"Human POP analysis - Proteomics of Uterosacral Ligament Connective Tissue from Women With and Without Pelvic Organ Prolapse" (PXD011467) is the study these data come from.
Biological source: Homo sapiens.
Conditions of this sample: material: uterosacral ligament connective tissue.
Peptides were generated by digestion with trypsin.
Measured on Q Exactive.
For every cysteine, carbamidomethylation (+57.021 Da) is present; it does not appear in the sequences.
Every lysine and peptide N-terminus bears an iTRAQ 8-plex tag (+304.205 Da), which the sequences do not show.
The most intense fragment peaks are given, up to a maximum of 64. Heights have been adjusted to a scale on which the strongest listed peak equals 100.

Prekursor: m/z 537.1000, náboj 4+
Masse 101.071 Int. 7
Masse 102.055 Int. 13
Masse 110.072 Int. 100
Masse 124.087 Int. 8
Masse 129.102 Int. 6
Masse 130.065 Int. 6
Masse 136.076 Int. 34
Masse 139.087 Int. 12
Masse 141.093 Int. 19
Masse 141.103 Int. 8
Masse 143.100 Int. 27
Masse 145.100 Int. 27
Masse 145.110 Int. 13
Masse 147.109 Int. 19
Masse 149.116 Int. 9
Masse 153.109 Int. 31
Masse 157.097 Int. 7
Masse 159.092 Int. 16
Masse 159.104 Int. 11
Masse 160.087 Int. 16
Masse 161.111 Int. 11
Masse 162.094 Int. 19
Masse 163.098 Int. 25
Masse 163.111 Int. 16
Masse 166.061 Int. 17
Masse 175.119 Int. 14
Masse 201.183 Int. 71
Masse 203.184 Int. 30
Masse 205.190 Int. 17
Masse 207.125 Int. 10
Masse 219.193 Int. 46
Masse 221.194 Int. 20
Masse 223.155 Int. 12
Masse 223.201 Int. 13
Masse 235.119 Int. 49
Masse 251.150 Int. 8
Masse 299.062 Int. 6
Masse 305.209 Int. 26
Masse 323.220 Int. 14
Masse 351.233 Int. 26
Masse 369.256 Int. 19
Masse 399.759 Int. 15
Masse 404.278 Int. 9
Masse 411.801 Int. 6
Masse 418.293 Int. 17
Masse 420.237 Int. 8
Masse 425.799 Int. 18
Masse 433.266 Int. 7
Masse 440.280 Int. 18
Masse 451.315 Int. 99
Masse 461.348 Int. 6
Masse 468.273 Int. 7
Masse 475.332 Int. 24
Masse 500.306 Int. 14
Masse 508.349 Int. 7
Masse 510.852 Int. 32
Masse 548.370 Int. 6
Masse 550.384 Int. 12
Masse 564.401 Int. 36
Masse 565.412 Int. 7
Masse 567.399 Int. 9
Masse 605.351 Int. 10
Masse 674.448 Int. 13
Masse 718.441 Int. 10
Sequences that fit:
  KLVAIVDPHIK | 0.99
Intensity explained: 33%
Backbone bonds with an ion: 9 of 10
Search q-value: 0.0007
Organism: Homo sapiens
Observed mass: 2144.371 Da
Residues whose order the peaks leave open: V6-D7
Assigned peaks: 451.315 y1; 564.401 y2; 351.233 y3 2+; 399.759 y4 2+; 369.256 b1 2+; 425.799 b2 2+; 475.332 b3 2+; 510.852 b4 2+; 567.399 b5 2+; 674.448 b7 2+; 110.072 H immonium; 305.209 cleaved tag